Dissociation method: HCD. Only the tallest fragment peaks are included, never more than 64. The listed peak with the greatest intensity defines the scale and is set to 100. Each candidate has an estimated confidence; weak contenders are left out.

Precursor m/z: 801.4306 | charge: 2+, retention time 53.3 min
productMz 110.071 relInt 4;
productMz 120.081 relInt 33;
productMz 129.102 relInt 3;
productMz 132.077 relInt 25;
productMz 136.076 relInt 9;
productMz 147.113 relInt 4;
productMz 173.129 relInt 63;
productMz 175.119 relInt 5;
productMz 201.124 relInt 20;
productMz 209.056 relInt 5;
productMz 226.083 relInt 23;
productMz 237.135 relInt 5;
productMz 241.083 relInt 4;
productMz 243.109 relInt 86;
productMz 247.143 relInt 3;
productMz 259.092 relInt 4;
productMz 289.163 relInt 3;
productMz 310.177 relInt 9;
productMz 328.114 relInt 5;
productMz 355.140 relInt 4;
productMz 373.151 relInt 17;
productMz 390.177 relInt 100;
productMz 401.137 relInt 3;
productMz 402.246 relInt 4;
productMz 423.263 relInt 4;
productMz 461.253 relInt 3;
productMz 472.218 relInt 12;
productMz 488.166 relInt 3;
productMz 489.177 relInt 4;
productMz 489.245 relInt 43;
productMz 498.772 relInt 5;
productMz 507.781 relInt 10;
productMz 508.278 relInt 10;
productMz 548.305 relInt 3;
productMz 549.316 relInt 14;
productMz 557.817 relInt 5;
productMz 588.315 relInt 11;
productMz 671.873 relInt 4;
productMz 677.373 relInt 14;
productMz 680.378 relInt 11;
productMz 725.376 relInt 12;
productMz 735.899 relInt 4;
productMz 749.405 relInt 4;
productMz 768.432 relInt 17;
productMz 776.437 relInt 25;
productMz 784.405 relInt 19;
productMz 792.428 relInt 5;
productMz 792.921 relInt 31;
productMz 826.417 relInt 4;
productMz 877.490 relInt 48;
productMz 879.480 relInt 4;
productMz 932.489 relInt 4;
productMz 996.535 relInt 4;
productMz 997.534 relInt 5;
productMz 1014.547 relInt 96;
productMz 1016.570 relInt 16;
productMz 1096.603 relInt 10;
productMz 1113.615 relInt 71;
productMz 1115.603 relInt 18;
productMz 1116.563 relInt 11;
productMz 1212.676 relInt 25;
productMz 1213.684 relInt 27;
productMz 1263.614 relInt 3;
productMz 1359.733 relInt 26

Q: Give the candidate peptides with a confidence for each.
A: {"NQFVVHTVQFLNR": "secure"}

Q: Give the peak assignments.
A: Imm-H 110.071 | Imm-F 120.081 | internal-TV-CO 173.129 | y1 175.119 | internal-TV 201.124 | b2-NH3 226.083 | internal-VH 237.135 | b2 243.109 | internal-FV 247.143 | y2 289.163 | b3-NH3 373.151 | b3 390.177 | y3 402.246 | a4 461.253 | b4-NH3 472.218 | b4 489.245 | y8-H2O²⁺ 498.772 | y8²⁺ 507.781 | y8²⁺+i 508.278 | y9-H2O²⁺ 548.305 | y4 549.316 | b5 588.315 | y11-NH3²⁺ 671.873 | y5 677.373 | y11²⁺ 680.378 | b6 725.376 | y12-NH3²⁺ 735.899 | y6 776.437 | prec-H2O²⁺ 792.428 | prec-NH3²⁺ 792.921 | b7 826.417 | y7 877.490 | y8-H2O 996.535 | y8-H2O+i 997.534 | y8 1014.547 | y9 1113.615 | y10 1212.676 | y10+i 1213.684

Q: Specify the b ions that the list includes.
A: b2, b3, b4, b5, b6 and b7.

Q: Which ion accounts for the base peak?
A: Assignment for m/z 390.177: b3, i.e. the first 3 residues (NQF), charge 1+.

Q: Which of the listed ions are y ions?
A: y1, y2, y3, y4, y5, y6, y7, y8, y9, y10 and y11.